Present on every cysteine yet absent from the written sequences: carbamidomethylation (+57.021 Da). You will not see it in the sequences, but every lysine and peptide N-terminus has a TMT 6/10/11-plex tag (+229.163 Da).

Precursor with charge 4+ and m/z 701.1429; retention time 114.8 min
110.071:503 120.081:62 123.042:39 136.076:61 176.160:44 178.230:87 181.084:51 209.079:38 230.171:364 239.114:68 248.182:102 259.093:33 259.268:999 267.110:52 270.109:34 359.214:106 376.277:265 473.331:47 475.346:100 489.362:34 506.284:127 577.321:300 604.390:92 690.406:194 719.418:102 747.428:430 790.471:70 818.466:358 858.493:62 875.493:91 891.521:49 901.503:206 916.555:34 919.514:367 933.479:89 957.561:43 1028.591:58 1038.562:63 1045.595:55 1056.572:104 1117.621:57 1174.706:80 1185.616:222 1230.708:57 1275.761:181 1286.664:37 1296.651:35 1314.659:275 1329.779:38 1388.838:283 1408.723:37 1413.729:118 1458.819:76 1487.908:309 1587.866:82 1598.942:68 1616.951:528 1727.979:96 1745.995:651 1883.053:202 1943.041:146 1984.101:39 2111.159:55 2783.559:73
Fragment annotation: 376.28 y1, 475.35 y2, 604.39 y3, 719.42 y4, 1174.71 y8, 1275.76 y9, 1388.84 y10, 1487.91 y11, 1616.95 y12, 1746.00 y13, 1883.05 y14, 1984.10 y15, 359.21 b1, 506.28 b2, 577.32 b3, 690.41 b4, 747.43 b5, 818.47 b6, 919.51 b7, 1056.57 b8, 1185.62 b9, 1314.66 b10, 1413.73 b11, 858.49 y5-NH3, 957.56 y6-NH3, 1598.94 y12-H2O, 1727.98 y13-H2O, 901.50 b7-H2O, 1038.56 b8-H2O, 1296.65 b10-H2O, 790.47 a6, 891.52 a7, 1286.66 a10, 239.11 int(TH), 259.09 int(EE), 267.11 int(HE), 110.07 imm H, 120.08 imm F, 230.17 intact tag
ID: EFALGATHEEVITSLVRDEVK (prob. 99%)
Chemical formula: C119[13C]8H207N29[15N]2O39; Mass error: +1.7 ppm; Share of listed intensity explained: 74%; Neutral mass: 2800.542 Da

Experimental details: Species of origin: Bacillus subtilis PY79. Sample conditions: strain: PY79; material: mature spores; extract: high pH reversed-phase peptide fraction; fraction: 4. Proteins were subjected to digestion with trypsin. MS/MS acquired on Orbitrap Fusion.